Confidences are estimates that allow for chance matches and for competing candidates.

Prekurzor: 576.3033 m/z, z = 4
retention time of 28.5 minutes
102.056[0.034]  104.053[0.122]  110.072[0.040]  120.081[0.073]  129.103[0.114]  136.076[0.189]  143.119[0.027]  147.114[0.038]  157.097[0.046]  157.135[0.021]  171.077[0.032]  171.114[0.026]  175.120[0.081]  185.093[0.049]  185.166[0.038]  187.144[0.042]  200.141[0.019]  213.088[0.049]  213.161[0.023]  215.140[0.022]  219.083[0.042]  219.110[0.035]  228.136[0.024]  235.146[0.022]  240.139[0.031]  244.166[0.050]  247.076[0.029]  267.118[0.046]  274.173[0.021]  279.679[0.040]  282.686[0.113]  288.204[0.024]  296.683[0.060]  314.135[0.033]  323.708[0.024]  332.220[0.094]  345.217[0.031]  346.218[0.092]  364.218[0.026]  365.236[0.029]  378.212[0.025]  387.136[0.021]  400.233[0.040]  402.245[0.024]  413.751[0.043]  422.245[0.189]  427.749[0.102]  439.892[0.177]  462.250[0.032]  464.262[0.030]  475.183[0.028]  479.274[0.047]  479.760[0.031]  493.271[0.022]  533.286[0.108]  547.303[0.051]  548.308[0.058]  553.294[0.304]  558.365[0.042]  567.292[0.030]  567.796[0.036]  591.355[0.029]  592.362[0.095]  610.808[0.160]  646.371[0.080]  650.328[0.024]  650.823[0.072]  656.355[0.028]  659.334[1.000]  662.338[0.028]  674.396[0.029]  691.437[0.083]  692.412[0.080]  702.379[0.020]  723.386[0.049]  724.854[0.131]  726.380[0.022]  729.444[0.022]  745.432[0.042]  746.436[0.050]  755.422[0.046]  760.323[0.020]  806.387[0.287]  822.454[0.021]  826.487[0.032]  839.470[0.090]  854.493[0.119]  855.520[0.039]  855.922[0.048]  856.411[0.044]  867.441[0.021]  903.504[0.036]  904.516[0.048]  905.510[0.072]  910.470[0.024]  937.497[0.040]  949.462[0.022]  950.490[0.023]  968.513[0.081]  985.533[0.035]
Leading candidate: KVHNIVYMPDFDAVDRLNR
Estimated confidence: secure, 99%
PTMs: none
Chemical formula: C102H160N30O29S
Monoisotopic mass: 2301.1688 Da
Share of listed intensity explained: 65%
Bond coverage: 12 of 18
From protein: DNA 3'-5' helicase (DVU_0453, Q72EW5)
Protein positions: 53-71
Fragment matches: y11^2 = 659.334, y9^2 = 553.294, y13^2 = 806.387, y7^2 = 422.245, immonium Y = 136.076, y11^3 = 439.892, y10^2 = 610.808, y12^2 = 724.854, immonium M = 104.053, b7 = 854.493, b9-NH3^2 = 533.286, b7^2 = 427.749, b5 = 592.362, b6^2 = 346.218, y1 = 175.120, b8-NH3 = 968.513, immonium F = 120.081, y11-NH3^2 = 650.823, b5^2 = 296.683, int PD-CO = 185.093, int PD = 213.088, y14^2 = 855.922, b4 = 479.274, y6-NH3 = 755.422, immonium H = 110.072, y4^2 = 279.679, int IV-CO = 185.166, b8 = 985.533, b4-NH3 = 462.250, b4^2 = 240.139, y8^2 = 479.760, int VHNI = 464.262, b6-NH3 = 674.396, y5-NH3 = 656.355, int PDFD = 475.183, int AV-CO = 143.119, int AV = 171.114, y6-NH3^2 = 378.212, int NI = 228.136, y11-H2O^2 = 650.328, y3 = 402.245, int IV = 213.161, b8^2 = 493.271, int NI-CO = 200.141
Probable co-eluting peptide: DMGTVVFPGAR/2 at m/z 575.29, with b2 = 247.076, y4 = 400.233, y5 = 547.303, y6 = 646.371, y9 = 903.504

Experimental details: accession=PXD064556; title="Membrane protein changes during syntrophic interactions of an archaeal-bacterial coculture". The study covers Nitratidesulfovibrio vulgaris str. Hildenborough and Methanococcus maripaludis S2. Protease for the digest: trypsin. The instrument was Orbitrap Exploris 480, and the fragmentation method was HCD.